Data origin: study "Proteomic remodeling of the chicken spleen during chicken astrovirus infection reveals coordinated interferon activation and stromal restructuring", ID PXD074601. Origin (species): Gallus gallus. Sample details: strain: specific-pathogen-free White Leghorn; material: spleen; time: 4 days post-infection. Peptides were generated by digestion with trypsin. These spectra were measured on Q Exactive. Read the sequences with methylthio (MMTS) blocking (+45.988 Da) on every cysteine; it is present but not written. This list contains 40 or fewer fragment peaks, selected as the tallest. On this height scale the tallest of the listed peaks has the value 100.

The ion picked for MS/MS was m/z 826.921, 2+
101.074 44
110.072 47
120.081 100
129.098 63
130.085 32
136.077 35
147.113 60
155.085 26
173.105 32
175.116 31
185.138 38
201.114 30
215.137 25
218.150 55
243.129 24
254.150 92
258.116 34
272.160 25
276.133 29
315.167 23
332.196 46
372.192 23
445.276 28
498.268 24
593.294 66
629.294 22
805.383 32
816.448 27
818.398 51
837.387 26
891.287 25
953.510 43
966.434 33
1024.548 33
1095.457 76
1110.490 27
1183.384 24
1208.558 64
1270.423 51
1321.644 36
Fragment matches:
147.113,y1 +K
218.150,y2 +A
332.196,y3 +N
445.276,y4 +L
816.448,y7 +EEI
953.510,y8 +H
1024.548,y9 +A
372.192,b3 +[-17.0265]-QLF
629.294,b5 +QE
837.387,b7 +AH
966.434,b8 +E
1208.558,b10 +EI
1321.644,b11 +L
130.085,y1-NH3
315.167,y3-NH3
818.398,parent-NH3++
276.133,internal FQ
110.072,imm. H
120.081,imm. F
Proposed peptide: [-17.0265]-QLFQEAHEEILNAK (prob. 0.99)
Modifications: cyclisation to pyroglutamate on the N-terminus; Chemical formula: C74H113N19O24; Monoisotopic mass: 1651.8206 Da; Share of listed intensity explained: 49%; Backbone bonds with an ion: 9 of 13; Taxon: Gallus gallus; Precursor neutral mass: 1651.827 Da; Order not fixed by the main ion series: Q1-F3, Q4-E5, E9-I10